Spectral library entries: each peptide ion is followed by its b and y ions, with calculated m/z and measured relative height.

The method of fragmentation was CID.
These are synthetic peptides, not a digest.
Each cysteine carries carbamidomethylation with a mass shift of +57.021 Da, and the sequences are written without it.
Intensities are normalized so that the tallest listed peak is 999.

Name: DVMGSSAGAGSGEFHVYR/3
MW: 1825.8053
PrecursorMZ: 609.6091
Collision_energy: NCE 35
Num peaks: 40
175.119 1 y1
215.103 68 b2
219.129 3 y3 2+
287.658 2 y4 2+
338.182 7 y2
346.143 35 b3
361.193 5 y5 2+
403.165 21 b4
425.714 7 y6 2+
437.251 5 y3
454.225 27 y7 2+
490.197 28 b5
497.741 26 y8 2+
526.251 65 y9 2+
561.770 28 y10 2+
574.310 45 y4
577.229 28 b6
590.281 199 y11 2+
625.799 82 y12 2+
648.266 32 b7
669.315 116 y13 2+
705.287 19 b8
712.831 109 y14 2+
721.378 8 y5
741.342 553 y15 2+
745.322 11 b16 2+
776.324 24 b9
806.862 999 y16 2+
826.854 11 b17 2+
833.346 14 b10
850.421 8 y6
856.396 6 y17 2+
907.442 7 y7
920.378 12 b11
977.399 3 b12
994.474 2 y8
1051.496 4 y9
1106.442 1 b13
1122.533 2 y10
1179.554 1 y11

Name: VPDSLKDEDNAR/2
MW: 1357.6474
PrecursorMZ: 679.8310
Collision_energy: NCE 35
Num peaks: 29
197.128 4 b2
246.156 6 y2
312.155 29 b3
360.151 237 y6 2+
360.199 237 y3
378.200 1 b7 2+
399.187 23 b4
424.199 34 y7 2+
475.226 73 y4
480.741 12 y8 2+
500.235 4 b9 2+
512.271 57 b5
524.257 250 y9 2+
581.770 241 y10 2+
592.775 6 b11 2+
604.269 196 y5
630.297 999 y11 2+
640.366 100 b6
719.295 381 y6
755.393 70 b7
847.390 298 y7
884.436 31 b8
960.474 85 y8
999.463 209 b9
1047.506 104 y9
1113.506 6 b10
1162.533 97 y10
1184.543 19 b11
1259.586 14 y11

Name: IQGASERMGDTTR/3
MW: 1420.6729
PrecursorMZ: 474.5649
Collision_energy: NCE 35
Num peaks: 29
175.119 4 y1
189.111 1 y3 2+
242.150 124 b2
275.135 2 y5 2+
276.167 2 y2
299.171 10 b3
370.208 11 b4
371.696 6 b7 2+
377.214 28 y3
418.706 15 y7 2+
437.216 52 b8 2+
457.241 23 b5
465.727 51 b9 2+
483.227 7 y8 2+
492.241 3 y4
523.240 16 b10 2+
526.743 61 y9 2+
549.263 8 y5
562.262 41 y10 2+
573.764 6 b11 2+
586.283 4 b6
590.772 999 y11 2+
624.288 4 b12 2+
654.802 240 y12 2+
680.303 2 y6
742.384 2 b7
836.404 1 y7
873.425 1 b8
1146.521 1 b11

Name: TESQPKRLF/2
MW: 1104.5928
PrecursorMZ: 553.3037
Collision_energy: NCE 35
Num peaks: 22
166.086 18 y1
231.098 205 b2
279.170 19 y2
282.187 10 y4 2+
318.130 41 b3
330.713 52 y5 2+
336.172 4 b6 2+
414.222 66 b7 2+
435.271 142 y3
438.259 999 y7 2+
446.188 38 b4
470.764 210 b8 2+
502.780 55 y8 2+
543.241 7 b5
563.366 25 y4
660.419 809 y5
671.336 8 b6
788.478 52 y6
827.437 37 b7
875.510 165 y7
940.521 7 b8
1004.552 2 y8

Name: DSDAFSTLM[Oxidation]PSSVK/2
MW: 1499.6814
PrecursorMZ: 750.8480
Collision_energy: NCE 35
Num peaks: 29
246.181 11 y2
318.093 62 b3
333.213 36 y3
389.130 133 b4
389.212 133 y7 2+
420.245 30 y4
483.252 7 y9 2+
517.298 999 y5
536.199 311 b5
556.786 28 y10 2+
592.305 29 y11 2+
623.231 120 b6
649.818 71 y12 2+
664.333 488 y6
693.334 75 y13 2+
724.278 113 b7
777.417 269 y7
837.362 208 b8
878.465 258 y8
965.497 788 y9
984.398 637 b9
1081.451 6 b10
1112.566 294 y10
1168.483 59 b11
1183.603 28 y11
1255.515 39 b12
1298.630 7 y12
1354.583 78 b13
1385.662 1 y13

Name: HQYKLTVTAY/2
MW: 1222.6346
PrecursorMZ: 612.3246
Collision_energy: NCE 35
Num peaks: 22
182.081 142 y1
253.118 106 y2
266.125 325 b2
354.166 170 y3
386.211 54 b6 2+
398.234 42 y7 2+
429.188 150 b3
435.745 131 b7 2+
453.234 82 y4
486.269 239 b8 2+
521.788 999 b9 2+
554.282 73 y5
557.283 117 b4
667.366 151 y6
670.367 133 b5
771.415 174 b6
795.461 126 y7
870.483 540 b7
958.524 799 y8
971.531 112 b8
1042.568 51 b9
1086.583 339 y9

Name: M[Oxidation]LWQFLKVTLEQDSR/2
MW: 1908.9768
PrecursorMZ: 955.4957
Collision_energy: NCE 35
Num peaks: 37
377.178 28 y3
447.206 133 b3
474.243 11 y8 2+
482.260 28 b7 2+
505.237 136 y4
538.291 26 y9 2+
575.265 66 b4
582.318 26 b9 2+
594.833 13 y10 2+
634.279 258 y5
638.860 24 b10 2+
668.367 27 y11 2+
703.381 43 b11 2+
722.333 105 b5
732.396 65 y12 2+
747.363 239 y6
767.410 37 b12 2+
825.436 236 y13 2+
835.417 172 b6
848.411 999 y7
868.440 65 b14 2+
881.978 55 y14 2+
947.479 803 y8
963.512 13 b7
1062.580 275 b8
1075.574 572 y9
1163.628 41 b9
1188.658 421 y10
1276.712 72 b10
1335.727 342 y11
1405.755 73 b11
1463.785 177 y12
1533.813 13 b12
1648.840 330 b13
1649.865 237 y13
1735.872 15 b14
1762.949 4 y14

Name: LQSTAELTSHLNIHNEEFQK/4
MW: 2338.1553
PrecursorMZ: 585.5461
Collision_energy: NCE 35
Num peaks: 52
242.150 61 b2
275.171 1 y2
276.145 1 y4 2+
311.147 4 y7 3+
329.182 8 b3
348.842 1 y8 3+
386.856 2 y9 3+
397.688 5 y6 2+
422.240 10 y3
424.551 3 y10 3+
430.230 2 b4
466.217 14 y7 2+
470.237 6 y11 3+
499.248 8 y12 3+
501.267 11 b5
522.759 9 y8 2+
532.930 13 y13 3+
551.282 12 y4
553.953 14 b15 3+
570.625 46 y14 3+
579.781 2 y9 2+
591.312 1 b11 2+
596.967 3 b16 3+
613.639 22 y15 3+
630.309 7 b6
636.323 13 y10 2+
637.318 53 y16 3+
648.333 5 b12 2+
671.001 91 y17 3+
680.325 9 y5
689.004 20 b18 3+
700.012 999 y18 3+
704.852 23 y11 2+
704.875 23 b13 2+
731.691 72 b19 3+
743.393 101 b7
748.368 21 y12 2+
773.405 6 b14 2+
794.368 16 y6
798.892 45 y13 2+
830.426 4 b15 2+
844.441 1 b8
855.434 28 y14 2+
919.955 20 y15 2+
931.427 6 y7
931.473 6 b9
955.474 27 y16 2+
959.469 3 b17 2+
1044.511 1 y8
1068.532 1 b10
1158.554 1 y9
1295.659 1 b12

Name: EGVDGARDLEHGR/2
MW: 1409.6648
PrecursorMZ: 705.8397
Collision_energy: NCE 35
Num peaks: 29
232.140 39 y2
286.140 9 b3
343.167 5 b7 2+
363.680 4 y6 2+
369.199 761 y3
401.167 43 b4
441.731 29 y7 2+
457.222 4 b9 2+
458.188 9 b5
477.249 25 y8 2+
498.242 81 y4
521.744 3 b10 2+
529.225 20 b6
563.273 85 y10 2+
590.273 54 b11 2+
611.326 859 y5
618.784 67 b12 2+
641.318 999 y12 2+
685.326 226 b7
726.353 143 y6
800.353 556 b8
882.454 4 y7
913.437 70 b9
953.491 2 y8
1010.513 17 y9
1042.480 585 b10
1125.540 3 y10
1179.539 38 b11
1236.560 105 b12

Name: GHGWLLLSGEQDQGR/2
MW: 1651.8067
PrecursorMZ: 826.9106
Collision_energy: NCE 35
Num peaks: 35
232.140 3 y2
252.109 23 b3
360.199 170 y3
389.224 1 b7 2+
395.178 2 y7 2+
438.188 85 b4
461.251 3 b9 2+
475.226 61 y4
495.236 8 y9 2+
551.273 284 b5
603.284 114 y5
608.320 5 y11 2+
647.315 22 b12 2+
664.357 438 b6
701.360 7 y12 2+
711.344 7 b13 2+
729.870 31 y13 2+
732.327 117 y6
777.441 637 b7
789.349 661 y7
798.400 70 y14 2+
864.473 380 b8
876.381 999 y8
921.494 57 b9
989.465 747 y9
1050.537 90 b10
1102.549 591 y10
1178.595 67 b11
1215.633 334 y11
1293.622 152 b12
1401.712 83 y12
1421.681 44 b13
1458.734 333 y13
1478.702 18 b14
1595.792 1 y14

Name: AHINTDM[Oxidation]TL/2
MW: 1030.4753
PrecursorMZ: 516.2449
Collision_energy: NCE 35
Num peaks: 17
209.103 63 b2
233.150 312 y2
269.143 3 b5 2+
322.187 86 b3
380.185 75 y3
400.174 75 b7 2+
436.230 108 b4
450.698 999 b8 2+
480.726 16 y8 2+
495.212 100 y4
537.278 136 b5
596.260 62 y5
652.305 141 b6
710.303 53 y6
799.340 625 b7
823.387 29 y7
900.388 452 b8

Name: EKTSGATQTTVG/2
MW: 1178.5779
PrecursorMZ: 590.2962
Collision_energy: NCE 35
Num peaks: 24
175.108 86 y2
258.145 37 b2
276.155 52 y3
338.169 3 b7 2+
359.193 59 b3
377.203 117 y4
402.198 19 b8 2+
446.225 78 b4
452.722 19 b9 2+
503.246 346 b5
505.262 150 y5
525.775 279 y11 2+
552.780 999 b11 2+
574.283 353 b6
606.309 163 y6
675.331 136 b7
677.346 42 y7
734.368 94 y8
803.389 226 b8
821.400 77 y9
904.437 197 b9
922.448 102 y10
1005.485 440 b10
1050.543 2 y11